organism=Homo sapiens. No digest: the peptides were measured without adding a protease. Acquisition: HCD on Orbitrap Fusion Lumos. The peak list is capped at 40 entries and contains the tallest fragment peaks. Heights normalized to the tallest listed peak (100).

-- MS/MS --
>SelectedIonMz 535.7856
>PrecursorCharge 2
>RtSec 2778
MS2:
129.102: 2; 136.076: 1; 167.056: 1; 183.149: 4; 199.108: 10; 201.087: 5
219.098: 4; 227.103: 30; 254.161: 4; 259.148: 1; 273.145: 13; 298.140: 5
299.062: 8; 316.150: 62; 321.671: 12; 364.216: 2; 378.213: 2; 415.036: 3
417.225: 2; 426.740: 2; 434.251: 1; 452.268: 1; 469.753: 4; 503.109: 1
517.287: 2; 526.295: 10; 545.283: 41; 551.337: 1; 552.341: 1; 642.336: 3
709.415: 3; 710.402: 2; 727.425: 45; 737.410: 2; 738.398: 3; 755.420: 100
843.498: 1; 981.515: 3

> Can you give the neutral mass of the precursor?
With 1.00728 as the proton mass, (m/z − 1.00728) × 2 = 1069.557 Da.

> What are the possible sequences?
RPYQPLPEA - 0.99

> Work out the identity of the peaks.
imm Y 136.08; int. PE-CO 199.11; y2-H2O 201.09; y2 219.10; int. PE 227.10; b2 254.16; b4++ 273.15; y3-H2O 298.14; y3 316.15; b5++ 321.67; b6++ 378.21; b3 417.23; b7++ 426.74; a4 517.29; b4 545.28; b5 642.34; a6 727.43; b6-H2O 737.41; b6-NH3 738.40; b6 755.42; b8 981.52

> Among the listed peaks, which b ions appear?
b2, b3, b4, b5, b6, b7 and b8.

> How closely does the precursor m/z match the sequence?
Expected m/z 535.7851; deviation +0.9 ppm.

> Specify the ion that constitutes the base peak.
The ion b6 accounts for m/z 755.420: the first 6 residues (RPYQPL), charge 1+.

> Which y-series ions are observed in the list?
y2 and y3.